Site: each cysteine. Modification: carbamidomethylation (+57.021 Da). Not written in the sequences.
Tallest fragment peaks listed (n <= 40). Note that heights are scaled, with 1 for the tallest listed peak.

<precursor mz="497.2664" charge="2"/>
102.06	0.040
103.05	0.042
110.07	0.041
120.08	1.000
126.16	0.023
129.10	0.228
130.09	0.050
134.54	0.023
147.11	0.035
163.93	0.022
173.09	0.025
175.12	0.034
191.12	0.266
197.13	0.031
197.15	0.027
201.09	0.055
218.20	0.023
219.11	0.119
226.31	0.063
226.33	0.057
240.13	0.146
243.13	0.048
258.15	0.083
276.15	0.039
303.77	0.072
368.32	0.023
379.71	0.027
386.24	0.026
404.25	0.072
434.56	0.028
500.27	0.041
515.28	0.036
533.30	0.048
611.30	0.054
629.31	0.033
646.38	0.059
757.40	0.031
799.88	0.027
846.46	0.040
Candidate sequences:
1. FAELEKEK [almost certain, 99%]
Mods: none; Monoisotopic mass: 992.5179 Da; Precursor mass error: +0.4 ppm; Intensity explained: 75%; Measured neutral mass: 992.518 Da
Ions assigned: 147.11 y1, 276.15 y2, 404.25 y3, 533.30 y4, 646.38 y5, 846.46 y7, 219.11 b2, 129.10 y1-H2O, 130.09 y1-NH3, 258.15 y2-H2O, 386.24 y3-H2O, 515.28 y4-H2O, 757.40 y6-H2O, 191.12 a2, 173.09 internal AE-CO, 201.09 internal AE, 243.13 internal EL, 500.27 internal ELEK, 102.06 immonium E, 120.08 immonium F

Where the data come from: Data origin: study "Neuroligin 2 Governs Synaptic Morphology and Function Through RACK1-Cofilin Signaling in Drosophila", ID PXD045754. The origin of the sample is Drosophila melanogaster. The protein sample was treated with trypsin for digestion. Measured on Q Exactive (HCD).